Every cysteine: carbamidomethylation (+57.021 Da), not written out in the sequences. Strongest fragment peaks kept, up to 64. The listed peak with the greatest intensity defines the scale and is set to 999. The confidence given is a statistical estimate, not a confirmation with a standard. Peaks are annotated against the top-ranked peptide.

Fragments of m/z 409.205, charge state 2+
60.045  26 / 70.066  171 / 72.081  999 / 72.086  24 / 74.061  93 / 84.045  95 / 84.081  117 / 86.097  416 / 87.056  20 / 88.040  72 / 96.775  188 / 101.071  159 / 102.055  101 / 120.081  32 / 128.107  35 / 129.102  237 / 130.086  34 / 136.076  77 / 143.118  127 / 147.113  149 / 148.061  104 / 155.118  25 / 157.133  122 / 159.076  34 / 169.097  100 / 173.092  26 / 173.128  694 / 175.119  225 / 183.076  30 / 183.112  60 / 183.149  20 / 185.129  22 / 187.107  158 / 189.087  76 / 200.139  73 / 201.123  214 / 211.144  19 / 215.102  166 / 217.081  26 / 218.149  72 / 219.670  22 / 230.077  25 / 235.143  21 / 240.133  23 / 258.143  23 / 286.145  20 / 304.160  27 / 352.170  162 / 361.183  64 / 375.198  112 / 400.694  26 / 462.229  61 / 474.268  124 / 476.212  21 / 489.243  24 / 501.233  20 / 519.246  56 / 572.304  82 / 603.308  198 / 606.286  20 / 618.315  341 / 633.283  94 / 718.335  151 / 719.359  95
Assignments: 72.08 (imm(V)) | 84.05 (imm(E-H2O)) | 88.04 (imm(D)) | 102.06 (imm(E)) | 175.12 (y1) | 187.11 (a2) | 215.10 (b2) | 304.16 (y2) | 375.20 (y3) | 400.69 (prec-NH3^2) | 474.27 (y4) | 603.31 (y5) | 718.34 (y6)
Sequence: VDEVAER, very strong, 99%
Mods: none
Chemical formula: C33H56N10O14
Intensity explained: 34%
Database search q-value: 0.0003
Measured neutral mass: 816.395 Da
Stretches of unproven order: none

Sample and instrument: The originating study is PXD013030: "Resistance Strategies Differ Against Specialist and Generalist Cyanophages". Digestion was done with trypsin. Precursors were fragmented using HCD; instrument: Q Exactive.